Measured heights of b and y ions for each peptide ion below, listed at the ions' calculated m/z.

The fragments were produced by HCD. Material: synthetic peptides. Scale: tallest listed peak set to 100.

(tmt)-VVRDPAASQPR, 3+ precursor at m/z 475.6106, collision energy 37
175.119 28 y1
272.172 14 y2
292.708 18 b3^2
329.239 14 b1
350.221 81 b4^2
363.698 4 y7^2
398.748 2 b5^2
400.230 5 y3
428.307 15 b2
434.266 4 b6^2
469.785 10 b7^2
487.262 17 y4
513.301 14 b8^2
548.797 5 y10^2
558.299 35 y5
577.330 18 b9^2
629.337 19 y6
699.435 2 b4
726.389 100 y7
841.416 5 y8
938.562 1 b7
1025.594 3 b8

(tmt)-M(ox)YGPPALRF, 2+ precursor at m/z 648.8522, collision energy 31
166.086 11 y1
322.187 11 y2
377.206 43 b1
435.271 6 y3
506.309 4 y4
540.269 21 b2
566.313 50 b8^2
597.290 60 b3
694.343 9 b4
700.414 54 y6
757.436 77 y7
862.433 41 b6
920.499 100 y8
975.517 19 b7

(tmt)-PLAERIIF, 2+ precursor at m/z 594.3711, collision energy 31
166.086 38 y1
279.170 20 y2
398.748 80 b5^2
440.307 31 b2
455.290 46 b6^2
511.344 39 b3
511.832 100 b7^2
548.355 33 y4
640.387 38 b4
677.398 8 y5
748.435 25 y6
861.519 23 y7

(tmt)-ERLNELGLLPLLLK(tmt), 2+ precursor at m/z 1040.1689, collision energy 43
359.213 17 b1
376.276 100 y1
489.360 53 y2
515.314 21 b2
521.298 30 b7^2
577.840 36 b8^2
602.444 27 y3
628.398 7 b3
634.382 31 b9^2
682.909 7 b10^2
715.528 5 y4
739.451 6 b11^2
742.441 10 b4
812.581 41 y5
861.066 1 y13^2
871.484 18 b5
925.665 5 y6
984.568 3 b6
1041.589 12 b7
1154.673 14 b8
1267.757 8 b9
1477.894 2 b11
1590.978 2 b12

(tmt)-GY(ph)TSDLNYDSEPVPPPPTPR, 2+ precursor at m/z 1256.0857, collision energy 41
175.119 11 y1
272.172 26 y2
287.192 30 b1
470.272 10 y4
530.221 25 b2
567.325 35 y5
631.269 12 b3
664.378 39 y6
718.301 6 b4
761.430 100 y7
833.328 77 b5
860.499 3 y8
946.412 14 b6
957.552 46 y9
1060.455 21 b7
1086.594 4 y10
1173.626 35 y11
1223.518 6 b8
1288.653 5 y12
1338.545 12 b9
1451.717 5 y13
1554.620 5 b11
1565.759 4 y14
1678.844 6 y15

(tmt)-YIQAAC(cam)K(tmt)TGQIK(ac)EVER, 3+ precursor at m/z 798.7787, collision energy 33
175.119 100 y1
304.162 21 y2
393.234 77 b1
403.230 35 y3
506.318 37 b2
532.273 10 y4
634.376 26 b3
647.373 29 b7^2
697.897 21 b8^2
702.378 11 y5
705.413 17 b4
726.408 9 b9^2
729.927 10 y10^2
776.450 19 b5
790.437 45 b10^2
809.943 15 y11^2
815.462 8 y6
845.461 11 y12^2
846.979 23 b11^2
880.980 18 y13^2
932.032 15 b12^2
936.481 7 b6
943.521 2 y7
945.009 17 y14^2
996.553 26 b13^2
1000.542 12 y8
1001.551 31 y15^2
1046.087 7 b14^2
1101.590 9 y9
1110.609 25 b15^2

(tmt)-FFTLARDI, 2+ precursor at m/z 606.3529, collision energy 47
132.102 11 y1
247.129 15 y2
377.239 83 b1
403.230 9 y3
474.267 15 y4
483.292 8 b6^2
524.307 75 b2
540.806 2 b7^2
587.351 7 y5
625.355 100 b3
738.439 29 b4
809.476 11 b5
835.467 10 y7

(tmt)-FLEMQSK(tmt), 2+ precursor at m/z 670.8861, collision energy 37
376.276 42 y1
377.239 100 b1
463.308 60 y2
490.323 48 b2
591.366 59 y3
619.365 95 b3
722.407 68 y4
750.406 37 b4
851.449 43 y5
878.464 34 b5
964.534 44 y6

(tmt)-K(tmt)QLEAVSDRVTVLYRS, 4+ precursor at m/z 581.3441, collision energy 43
106.050 10 y1
262.151 9 y2
294.218 28 b1^2
358.247 34 b2^2
414.789 13 b3^2
425.214 17 y3
479.310 85 b4^2
495.965 31 b9^3
497.296 42 y8^2
514.829 100 b5^2
538.298 56 y4
562.670 18 b11^3
564.363 40 b6^2
595.693 25 b12^3
607.879 17 b7^2
633.387 21 b13^3
637.367 29 y5
665.393 56 b8^2
683.378 15 y12^2
687.742 12 b14^3
738.414 47 y6
747.899 12 y13^2
837.483 30 y7

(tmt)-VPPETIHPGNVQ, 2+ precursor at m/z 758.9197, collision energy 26
147.076 3 y1
246.145 1 y2
329.239 84 b1
426.291 2 b2
502.292 13 b7^2
514.262 84 y5
546.278 2 y10^2
550.819 3 b8^2
579.329 7 b9^2
594.804 19 y11^2
636.351 37 b10^2
651.321 12 y6
652.387 4 b4
685.885 64 b11^2
753.434 11 b5
865.453 3 y8
866.518 30 b6
1003.577 92 b7
1091.548 5 y10
1188.601 100 y11

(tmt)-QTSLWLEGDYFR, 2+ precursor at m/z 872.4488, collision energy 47
175.119 100 y1
322.187 16 y2
358.229 70 b1
450.217 7 y7^2
459.276 37 b2
485.251 94 y3
546.308 78 b3
600.278 4 y4
657.299 26 y5
659.393 58 b4
786.342 5 y6
845.472 18 b5
899.426 3 y7
958.556 4 b6
1285.621 3 y10